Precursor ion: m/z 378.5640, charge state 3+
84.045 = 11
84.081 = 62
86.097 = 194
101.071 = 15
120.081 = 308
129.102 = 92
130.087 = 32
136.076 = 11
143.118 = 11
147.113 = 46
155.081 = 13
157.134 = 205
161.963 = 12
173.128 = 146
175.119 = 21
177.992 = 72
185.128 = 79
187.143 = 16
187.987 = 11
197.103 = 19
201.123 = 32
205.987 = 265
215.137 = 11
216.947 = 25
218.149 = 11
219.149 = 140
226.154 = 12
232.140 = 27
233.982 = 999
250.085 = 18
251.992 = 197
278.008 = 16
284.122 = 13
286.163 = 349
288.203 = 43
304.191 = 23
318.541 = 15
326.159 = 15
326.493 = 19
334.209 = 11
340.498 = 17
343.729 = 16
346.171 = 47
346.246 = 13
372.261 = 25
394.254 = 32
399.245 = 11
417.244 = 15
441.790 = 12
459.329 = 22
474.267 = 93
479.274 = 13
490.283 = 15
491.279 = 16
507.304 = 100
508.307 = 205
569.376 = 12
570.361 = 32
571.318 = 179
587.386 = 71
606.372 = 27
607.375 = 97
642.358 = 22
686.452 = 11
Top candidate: no reliable match
Measured neutral mass: 1132.670 Da

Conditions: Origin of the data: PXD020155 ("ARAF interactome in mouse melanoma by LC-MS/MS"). The sample was taken from Mus musculus. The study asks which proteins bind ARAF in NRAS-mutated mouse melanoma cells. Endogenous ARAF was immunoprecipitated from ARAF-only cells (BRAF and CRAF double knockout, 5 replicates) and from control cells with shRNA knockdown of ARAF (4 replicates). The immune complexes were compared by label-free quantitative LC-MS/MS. Sample details: strain: NRAS-mutated mouse melanoma cells; material: cultured melanoma cells; medium: HAM F-12 with 10% fetal bovine serum; extract: anti-ARAF immunoprecipitation, on-bead tryptic digest. The digesting enzyme was trypsin. Fragment spectra were generated by HCD and measured on Q Exactive HF-X.